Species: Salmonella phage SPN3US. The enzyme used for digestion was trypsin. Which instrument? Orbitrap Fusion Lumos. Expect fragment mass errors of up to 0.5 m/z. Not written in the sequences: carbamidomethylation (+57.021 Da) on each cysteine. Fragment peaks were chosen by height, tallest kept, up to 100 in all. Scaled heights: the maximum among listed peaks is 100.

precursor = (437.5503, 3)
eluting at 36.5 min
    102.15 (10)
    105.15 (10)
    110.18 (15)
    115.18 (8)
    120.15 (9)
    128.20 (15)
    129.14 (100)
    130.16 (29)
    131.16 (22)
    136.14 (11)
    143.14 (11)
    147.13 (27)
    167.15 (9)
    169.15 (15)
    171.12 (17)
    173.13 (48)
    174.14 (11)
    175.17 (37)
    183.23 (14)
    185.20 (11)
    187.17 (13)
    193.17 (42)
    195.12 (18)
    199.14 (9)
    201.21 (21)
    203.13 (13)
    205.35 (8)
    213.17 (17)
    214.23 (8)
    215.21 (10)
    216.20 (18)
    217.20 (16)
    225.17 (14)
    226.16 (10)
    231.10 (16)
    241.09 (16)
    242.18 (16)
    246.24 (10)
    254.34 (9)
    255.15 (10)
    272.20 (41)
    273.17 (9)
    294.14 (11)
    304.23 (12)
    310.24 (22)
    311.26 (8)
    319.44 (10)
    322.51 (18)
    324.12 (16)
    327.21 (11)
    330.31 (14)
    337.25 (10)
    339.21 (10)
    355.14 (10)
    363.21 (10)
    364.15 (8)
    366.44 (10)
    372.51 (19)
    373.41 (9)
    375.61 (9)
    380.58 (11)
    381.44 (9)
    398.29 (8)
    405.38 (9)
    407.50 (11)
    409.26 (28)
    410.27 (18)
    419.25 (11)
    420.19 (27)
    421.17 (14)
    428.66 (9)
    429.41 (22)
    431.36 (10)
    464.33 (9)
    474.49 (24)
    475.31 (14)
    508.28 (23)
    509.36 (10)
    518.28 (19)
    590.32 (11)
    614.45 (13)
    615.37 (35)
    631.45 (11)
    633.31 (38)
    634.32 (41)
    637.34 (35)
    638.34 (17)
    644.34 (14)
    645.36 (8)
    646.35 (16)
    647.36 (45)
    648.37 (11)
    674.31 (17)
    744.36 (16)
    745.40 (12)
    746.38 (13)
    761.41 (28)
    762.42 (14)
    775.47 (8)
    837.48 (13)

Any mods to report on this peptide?
No.

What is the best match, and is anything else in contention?
EESQSIEVHPR
Confidence in the match: firm, 99%

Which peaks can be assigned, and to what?
175.17: y1, 272.20: y2, 409.26: y3, 508.28: y4, 637.34: y5, 319.44: y5^2+, 837.48: y7, 419.25: y7^2+, 674.31: b6, 241.09: b2-H2O, 231.10: a2, 110.18: imm(H), 509.36: y4 13C, 638.34: y5 13C